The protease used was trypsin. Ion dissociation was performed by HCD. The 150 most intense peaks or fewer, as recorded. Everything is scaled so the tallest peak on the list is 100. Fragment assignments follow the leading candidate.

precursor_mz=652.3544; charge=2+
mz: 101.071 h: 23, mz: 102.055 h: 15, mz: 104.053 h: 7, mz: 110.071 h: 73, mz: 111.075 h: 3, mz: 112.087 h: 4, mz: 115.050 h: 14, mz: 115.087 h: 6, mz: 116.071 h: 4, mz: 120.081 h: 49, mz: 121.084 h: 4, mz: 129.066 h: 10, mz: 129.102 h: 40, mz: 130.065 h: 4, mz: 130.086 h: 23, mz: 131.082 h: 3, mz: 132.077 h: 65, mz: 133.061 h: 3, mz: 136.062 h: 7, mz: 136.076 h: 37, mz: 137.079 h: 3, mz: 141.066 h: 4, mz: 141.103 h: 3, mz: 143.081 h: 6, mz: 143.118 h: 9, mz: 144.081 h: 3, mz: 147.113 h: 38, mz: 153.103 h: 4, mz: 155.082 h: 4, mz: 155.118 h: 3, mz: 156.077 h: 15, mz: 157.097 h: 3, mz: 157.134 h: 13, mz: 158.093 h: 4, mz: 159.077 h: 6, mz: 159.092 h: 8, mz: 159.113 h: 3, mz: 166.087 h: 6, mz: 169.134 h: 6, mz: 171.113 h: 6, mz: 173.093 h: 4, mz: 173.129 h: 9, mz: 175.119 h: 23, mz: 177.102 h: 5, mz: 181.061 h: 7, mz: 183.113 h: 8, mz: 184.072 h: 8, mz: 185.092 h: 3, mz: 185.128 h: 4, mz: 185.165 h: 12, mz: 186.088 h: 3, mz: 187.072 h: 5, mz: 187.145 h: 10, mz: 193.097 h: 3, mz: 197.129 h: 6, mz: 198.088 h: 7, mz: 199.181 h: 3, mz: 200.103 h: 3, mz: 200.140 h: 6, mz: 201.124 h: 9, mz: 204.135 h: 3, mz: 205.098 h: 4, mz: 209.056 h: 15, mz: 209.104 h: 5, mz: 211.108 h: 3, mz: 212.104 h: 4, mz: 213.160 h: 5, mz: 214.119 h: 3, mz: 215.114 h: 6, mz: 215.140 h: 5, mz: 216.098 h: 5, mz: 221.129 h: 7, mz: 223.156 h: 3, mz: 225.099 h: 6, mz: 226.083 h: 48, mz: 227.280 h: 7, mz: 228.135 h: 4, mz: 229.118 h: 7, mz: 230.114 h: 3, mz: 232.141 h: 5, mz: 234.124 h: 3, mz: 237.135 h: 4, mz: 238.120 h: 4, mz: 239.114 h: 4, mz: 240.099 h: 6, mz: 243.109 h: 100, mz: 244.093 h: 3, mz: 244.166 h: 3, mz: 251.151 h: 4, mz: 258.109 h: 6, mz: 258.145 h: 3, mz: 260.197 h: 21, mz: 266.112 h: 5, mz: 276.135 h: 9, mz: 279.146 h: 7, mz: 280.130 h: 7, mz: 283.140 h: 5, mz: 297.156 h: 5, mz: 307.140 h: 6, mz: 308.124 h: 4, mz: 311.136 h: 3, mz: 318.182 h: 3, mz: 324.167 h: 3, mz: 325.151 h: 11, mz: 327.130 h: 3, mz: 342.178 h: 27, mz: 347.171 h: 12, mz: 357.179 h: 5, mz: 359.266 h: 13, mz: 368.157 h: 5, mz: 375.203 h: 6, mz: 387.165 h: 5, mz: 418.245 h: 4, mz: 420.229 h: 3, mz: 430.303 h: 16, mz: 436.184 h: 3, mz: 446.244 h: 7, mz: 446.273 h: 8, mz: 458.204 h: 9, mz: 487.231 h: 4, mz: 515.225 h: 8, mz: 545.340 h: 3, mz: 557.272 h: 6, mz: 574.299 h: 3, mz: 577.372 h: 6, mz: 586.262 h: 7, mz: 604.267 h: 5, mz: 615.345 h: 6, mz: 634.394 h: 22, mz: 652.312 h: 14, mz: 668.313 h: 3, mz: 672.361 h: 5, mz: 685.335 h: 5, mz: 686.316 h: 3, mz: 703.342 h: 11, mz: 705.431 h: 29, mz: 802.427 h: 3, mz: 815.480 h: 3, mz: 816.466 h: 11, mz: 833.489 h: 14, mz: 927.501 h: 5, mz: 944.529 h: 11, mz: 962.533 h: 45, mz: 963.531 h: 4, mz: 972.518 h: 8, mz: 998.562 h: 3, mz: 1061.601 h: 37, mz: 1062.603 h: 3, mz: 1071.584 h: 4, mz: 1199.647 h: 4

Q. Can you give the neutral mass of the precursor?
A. The neutral mass is 1302.694 Da, from (m/z − 1.00728) × 2.

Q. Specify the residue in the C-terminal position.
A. K, that is, lysine.

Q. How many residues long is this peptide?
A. The peptide has 12 residues.

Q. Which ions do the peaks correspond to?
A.
147.113 y1
260.197 y2
359.266 y3
430.303 y4
577.372 y5
634.394 y6
705.431 y7
833.489 y8
962.533 y9
1061.601 y10
243.109 b2
342.178 b3
129.102 y1-H2O
130.086 y1-NH3
816.466 y8-NH3
944.529 y9-H2O
225.099 b2-H2O
226.083 b2-NH3
324.167 b3-H2O
325.151 b3-NH3
215.114 a2
129.066 internal AG
143.118 internal AV-CO
171.113 internal AV
177.102 internal GF-CO
185.165 internal VL-CO
200.103 internal QA
200.140 internal QV-CO
201.124 internal VE-CO
205.098 internal GF
211.108 internal VE-H2O
213.160 internal VL
228.135 internal QV
229.118 internal VE
230.114 internal EQ-CO
240.099 internal EQ-H2O
258.109 internal EQ
276.135 internal AGF
318.182 internal FAV
347.171 internal AGFA
357.179 internal QVE
375.203 internal GFAV
101.071 imm. Q
102.055 imm. E
120.081 imm. F
121.084 imm. F 13C
963.531 y9 13C
1062.603 y10 13C

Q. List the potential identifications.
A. NQVEQAGFAVLK
How sure: 0.99